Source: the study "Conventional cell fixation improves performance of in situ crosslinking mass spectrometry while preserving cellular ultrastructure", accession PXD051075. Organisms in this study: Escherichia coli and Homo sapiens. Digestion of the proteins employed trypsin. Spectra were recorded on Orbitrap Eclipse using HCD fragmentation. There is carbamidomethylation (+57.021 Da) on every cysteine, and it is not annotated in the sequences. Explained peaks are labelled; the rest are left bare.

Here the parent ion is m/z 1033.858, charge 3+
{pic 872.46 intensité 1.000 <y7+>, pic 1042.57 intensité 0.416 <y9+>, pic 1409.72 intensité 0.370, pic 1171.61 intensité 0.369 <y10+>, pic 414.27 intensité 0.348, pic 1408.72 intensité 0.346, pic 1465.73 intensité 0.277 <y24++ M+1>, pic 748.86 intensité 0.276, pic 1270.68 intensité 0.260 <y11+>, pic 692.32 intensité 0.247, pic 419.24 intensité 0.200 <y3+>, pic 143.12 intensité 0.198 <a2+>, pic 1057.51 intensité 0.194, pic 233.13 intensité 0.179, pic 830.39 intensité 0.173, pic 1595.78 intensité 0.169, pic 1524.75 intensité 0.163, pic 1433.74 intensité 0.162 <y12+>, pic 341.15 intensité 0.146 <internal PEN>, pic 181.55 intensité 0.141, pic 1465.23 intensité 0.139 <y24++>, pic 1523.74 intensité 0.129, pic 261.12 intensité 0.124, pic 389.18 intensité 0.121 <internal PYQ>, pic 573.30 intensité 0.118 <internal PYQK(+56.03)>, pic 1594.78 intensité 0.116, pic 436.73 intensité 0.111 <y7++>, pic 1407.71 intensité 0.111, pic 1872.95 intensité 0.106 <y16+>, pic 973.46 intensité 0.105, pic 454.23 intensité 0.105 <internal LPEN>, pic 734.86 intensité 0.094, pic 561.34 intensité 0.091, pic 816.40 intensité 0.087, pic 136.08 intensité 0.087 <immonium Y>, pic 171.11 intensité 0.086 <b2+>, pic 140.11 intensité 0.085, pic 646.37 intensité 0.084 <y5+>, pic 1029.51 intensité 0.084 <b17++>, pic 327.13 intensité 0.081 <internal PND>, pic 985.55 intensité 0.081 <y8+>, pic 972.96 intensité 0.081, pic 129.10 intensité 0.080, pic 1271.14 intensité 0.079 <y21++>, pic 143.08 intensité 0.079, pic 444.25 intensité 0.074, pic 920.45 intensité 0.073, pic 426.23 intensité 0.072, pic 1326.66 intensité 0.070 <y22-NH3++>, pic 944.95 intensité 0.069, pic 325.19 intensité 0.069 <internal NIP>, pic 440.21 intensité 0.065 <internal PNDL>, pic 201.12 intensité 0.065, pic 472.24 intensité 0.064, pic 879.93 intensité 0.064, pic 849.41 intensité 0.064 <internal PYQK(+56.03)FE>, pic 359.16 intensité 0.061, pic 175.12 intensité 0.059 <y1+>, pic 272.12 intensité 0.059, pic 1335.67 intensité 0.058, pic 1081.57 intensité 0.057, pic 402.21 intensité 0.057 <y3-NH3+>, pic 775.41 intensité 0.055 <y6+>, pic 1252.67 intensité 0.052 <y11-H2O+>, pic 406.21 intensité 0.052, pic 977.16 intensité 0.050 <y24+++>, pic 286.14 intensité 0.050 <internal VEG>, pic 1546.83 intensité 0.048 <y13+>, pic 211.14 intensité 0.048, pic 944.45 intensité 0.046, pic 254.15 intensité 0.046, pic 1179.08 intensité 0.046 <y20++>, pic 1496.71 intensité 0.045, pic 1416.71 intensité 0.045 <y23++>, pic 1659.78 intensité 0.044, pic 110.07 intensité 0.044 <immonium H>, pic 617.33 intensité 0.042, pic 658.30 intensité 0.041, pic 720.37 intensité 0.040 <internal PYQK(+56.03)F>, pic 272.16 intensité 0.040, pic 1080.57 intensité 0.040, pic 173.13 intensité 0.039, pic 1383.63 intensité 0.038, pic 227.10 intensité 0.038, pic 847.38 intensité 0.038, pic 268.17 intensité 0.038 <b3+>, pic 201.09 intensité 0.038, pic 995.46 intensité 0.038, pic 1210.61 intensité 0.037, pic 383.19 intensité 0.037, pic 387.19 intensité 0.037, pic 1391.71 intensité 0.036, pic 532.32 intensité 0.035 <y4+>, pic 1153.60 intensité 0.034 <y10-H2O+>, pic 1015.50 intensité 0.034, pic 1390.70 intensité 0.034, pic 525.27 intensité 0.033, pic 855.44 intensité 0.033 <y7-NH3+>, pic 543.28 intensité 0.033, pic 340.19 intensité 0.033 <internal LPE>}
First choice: AVPYQK(+56.03)FEAHPNDLYVEGLPENIPFR
Estimated probability: 90%
Modified residues: propionylation on K6; Elemental formula: C145H211N35O41; Explained intensity: 49%; Organism: Homo sapiens; Order not fixed by the main ion series: A1-V2, Y4-Q5, F7-H10, P11-D13, P24-F25